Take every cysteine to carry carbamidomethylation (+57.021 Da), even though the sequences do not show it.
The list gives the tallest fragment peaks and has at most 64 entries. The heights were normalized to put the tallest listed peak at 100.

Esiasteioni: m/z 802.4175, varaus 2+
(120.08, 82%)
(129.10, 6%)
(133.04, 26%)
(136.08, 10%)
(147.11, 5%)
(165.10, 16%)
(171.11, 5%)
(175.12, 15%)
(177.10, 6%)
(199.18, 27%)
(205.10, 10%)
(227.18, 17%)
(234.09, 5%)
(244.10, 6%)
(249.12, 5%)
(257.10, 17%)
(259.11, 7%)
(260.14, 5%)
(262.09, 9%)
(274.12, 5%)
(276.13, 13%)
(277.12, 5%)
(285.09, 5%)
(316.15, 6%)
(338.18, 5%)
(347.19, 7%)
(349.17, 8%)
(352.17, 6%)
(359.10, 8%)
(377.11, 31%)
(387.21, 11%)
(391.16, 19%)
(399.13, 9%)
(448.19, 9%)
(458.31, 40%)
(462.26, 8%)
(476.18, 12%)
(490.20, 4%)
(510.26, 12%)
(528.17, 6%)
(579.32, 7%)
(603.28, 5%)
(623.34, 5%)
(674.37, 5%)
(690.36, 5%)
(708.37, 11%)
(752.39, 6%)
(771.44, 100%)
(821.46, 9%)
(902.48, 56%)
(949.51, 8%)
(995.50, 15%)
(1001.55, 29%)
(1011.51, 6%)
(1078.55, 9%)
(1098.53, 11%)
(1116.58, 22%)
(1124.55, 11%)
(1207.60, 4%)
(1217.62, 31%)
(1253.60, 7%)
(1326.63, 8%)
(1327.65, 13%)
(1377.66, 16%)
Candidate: LLCTDVMPTDGLIR 99%
Error: +5.9 ppm | Bonds covered: 8 of 13
Matched peaks: C(cam) immonium (133.04); GL internal (171.11); y1 (175.12); a2 (199.18); b2 (227.18); CT-CO internal (234.09); CT internal (262.09); LC internal (274.12); TDV internal (316.15); CTD-H2O internal (359.10); CTD internal (377.11); b3 (387.21); y4 (458.31); CTDV internal (476.18); LCTD internal (490.20); b5 (603.28); y7 (771.44); y8 (902.48); y9 (1001.55); y10 (1116.58); y11 (1217.62); y12 (1377.66)
Probable second peptide in the scan: FGFEEGSVELYAEK [z=2] - y1 (147.11); b2 (205.10); y3 (347.19); b3 (352.17); y4 (510.26); y5 (623.34); y6 (752.39); y9 (995.50); y10 (1124.55); y11 (1253.60)

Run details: enzyme=trypsin. The spectra were recorded with HCD fragmentation.